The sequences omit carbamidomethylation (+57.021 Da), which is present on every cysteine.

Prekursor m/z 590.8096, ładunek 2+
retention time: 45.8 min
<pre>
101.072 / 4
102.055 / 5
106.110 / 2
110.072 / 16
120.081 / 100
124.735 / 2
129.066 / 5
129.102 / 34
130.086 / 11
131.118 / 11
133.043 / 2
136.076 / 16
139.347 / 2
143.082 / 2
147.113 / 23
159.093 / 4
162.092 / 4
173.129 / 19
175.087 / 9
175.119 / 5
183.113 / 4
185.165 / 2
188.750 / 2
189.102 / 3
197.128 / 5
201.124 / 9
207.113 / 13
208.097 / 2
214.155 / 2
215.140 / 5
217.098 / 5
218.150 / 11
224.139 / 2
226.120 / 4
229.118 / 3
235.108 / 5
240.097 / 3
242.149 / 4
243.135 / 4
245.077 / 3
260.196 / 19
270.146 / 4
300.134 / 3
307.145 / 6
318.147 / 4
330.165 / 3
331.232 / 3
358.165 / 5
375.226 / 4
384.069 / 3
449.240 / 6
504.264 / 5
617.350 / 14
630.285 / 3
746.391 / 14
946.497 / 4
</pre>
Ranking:
* FSTVEIEDLK (near certain)
PTMs: none
Formula: C53H85N11O19
Monoisotopic mass: 1179.6023 Da
Mass error: +2.0 ppm
Backbone bonds with an ion: 7 of 9
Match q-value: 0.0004
Order not fixed by the main ion series: F1-S2, T3-V4
Interpreted peaks: 102.055 [E immonium], 120.081 [F immonium], 129.102 [y1-H2O], 130.086 [y1-NH3], 147.113 [y1], 173.129 [internal TV-CO], 183.113 [internal TV-H2O], 201.124 [internal TV], 207.113 [a2], 215.140 [internal EI-CO], 217.098 [b2-H2O], 229.118 [internal VE], 235.108 [b2], 243.135 [internal EI], 245.077 [internal ED], 260.196 [y2], 318.147 [b3-H2O], 330.165 [internal TVE], 375.226 [y3], 504.264 [y4], 617.350 [y5], 746.391 [y6], 946.497 [y8]

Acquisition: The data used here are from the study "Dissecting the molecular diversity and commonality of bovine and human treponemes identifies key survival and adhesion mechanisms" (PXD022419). Sample conditions: organism: Treponema pedis; material: cell pellet. Cleaved with trypsin. Spectrometer: Q Exactive.